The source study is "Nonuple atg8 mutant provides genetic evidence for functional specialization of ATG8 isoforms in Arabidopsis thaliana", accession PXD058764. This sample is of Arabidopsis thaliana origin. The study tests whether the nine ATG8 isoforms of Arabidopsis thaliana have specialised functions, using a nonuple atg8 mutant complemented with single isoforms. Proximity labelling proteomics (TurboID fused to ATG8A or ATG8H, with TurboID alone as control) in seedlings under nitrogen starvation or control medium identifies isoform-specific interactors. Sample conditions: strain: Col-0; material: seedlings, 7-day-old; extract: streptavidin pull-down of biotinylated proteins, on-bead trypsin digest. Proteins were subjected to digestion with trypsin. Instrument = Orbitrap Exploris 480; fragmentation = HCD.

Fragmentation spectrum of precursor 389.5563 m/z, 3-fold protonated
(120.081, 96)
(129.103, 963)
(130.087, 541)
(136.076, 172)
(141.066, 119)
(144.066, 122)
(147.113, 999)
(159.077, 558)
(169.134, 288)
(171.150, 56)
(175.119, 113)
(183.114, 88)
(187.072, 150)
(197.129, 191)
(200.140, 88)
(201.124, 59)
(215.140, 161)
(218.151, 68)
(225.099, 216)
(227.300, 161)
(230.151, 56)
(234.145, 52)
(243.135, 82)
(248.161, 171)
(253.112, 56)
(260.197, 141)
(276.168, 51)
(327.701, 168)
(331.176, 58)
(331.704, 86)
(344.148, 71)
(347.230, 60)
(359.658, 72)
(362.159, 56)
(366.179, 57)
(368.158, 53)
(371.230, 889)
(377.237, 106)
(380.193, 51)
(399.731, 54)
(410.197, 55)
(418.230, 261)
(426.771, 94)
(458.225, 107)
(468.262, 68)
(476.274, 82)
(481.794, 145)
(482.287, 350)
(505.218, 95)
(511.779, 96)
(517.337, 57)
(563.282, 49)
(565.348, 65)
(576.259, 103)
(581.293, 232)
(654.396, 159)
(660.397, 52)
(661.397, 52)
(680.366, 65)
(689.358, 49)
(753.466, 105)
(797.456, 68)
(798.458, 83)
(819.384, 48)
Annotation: y1-H2O+ (129.103); y1-NH3+ (130.087); y1+ (147.113); a2+ (159.077); b2+ (187.072); y5++ (327.701); VHE internal (366.179); ELK internal (371.230); y6++ (377.237); HEL internal (380.193); y7++ (426.771); y8-H2O++ (481.794); y8-NH3++ (482.287); y4+ (517.337); y5+ (654.396); y6+ (753.466)
Proposed peptide: DAQVVHELKK
Reliability: 0.99
Lower-ranked matches: -
Modifications: none; Molecular formula: C51H87N15O16; Theoretical neutral mass: 1165.6455 Da; Precursor mass error: +1.3 ppm; Explained intensity: 53%; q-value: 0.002; Precursor neutral mass: 1165.647 Da; Order not fixed by the main ion series: D1-A2, E7-K9